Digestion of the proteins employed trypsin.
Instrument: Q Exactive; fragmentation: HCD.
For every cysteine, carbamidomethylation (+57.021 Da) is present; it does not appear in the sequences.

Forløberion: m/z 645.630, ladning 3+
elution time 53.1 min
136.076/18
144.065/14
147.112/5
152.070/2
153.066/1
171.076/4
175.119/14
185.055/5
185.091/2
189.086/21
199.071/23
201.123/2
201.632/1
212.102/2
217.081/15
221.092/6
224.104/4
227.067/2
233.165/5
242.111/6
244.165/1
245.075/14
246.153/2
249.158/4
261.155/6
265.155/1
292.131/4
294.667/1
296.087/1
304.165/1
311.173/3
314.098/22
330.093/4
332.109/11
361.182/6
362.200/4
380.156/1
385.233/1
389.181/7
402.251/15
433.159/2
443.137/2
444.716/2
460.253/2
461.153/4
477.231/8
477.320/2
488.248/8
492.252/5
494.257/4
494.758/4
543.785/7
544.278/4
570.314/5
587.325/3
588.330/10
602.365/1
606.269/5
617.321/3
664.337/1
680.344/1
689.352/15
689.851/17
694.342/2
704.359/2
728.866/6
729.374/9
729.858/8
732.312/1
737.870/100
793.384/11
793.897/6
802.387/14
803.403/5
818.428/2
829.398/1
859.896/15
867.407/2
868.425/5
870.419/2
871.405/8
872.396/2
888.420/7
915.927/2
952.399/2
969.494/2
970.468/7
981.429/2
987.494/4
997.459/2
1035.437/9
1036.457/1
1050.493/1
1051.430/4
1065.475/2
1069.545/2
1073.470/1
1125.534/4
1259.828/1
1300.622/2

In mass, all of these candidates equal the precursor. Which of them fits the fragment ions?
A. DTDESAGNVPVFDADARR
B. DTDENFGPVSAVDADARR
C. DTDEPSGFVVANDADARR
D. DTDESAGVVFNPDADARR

Answer: C (DTDEPSGFVVANDADARR).

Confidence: confident, 99%
Peak identities:
175.119,y1
402.251,y3
201.632,y3^2+
588.330,y5
294.667,y5^2+
888.420,y8
444.716,y8^2+
987.494,y9
494.257,y9^2+
543.785,y10^2+
617.321,y11^2+
689.352,y13^2+
737.870,y14^2+
802.387,y15^2+
859.896,y16^2+
217.081,b2
332.109,b3
461.153,b4
385.233,y3-NH3
570.314,y5-H2O
870.419,y8-H2O
871.405,y8-NH3
969.494,y9-H2O
970.468,y9-NH3
1069.545,y10-NH3
680.344,y13-H2O^2+
728.866,y14-H2O^2+
729.374,y14-NH3^2+
793.384,y15-H2O^2+
793.897,y15-NH3^2+
199.071,b2-H2O
314.098,b3-H2O
443.137,b4-H2O
189.086,a2
433.159,a4
185.091,int. PS
224.104,int. PSG-H2O
227.067,int. DE-H2O
242.111,int. PSG
245.075,int. DE
292.131,int. SGF
304.165,int. GFV
389.181,int. PSGF
488.248,int. PSGFV
494.758,y9^2+ 13C
689.851,y13^2+ 13C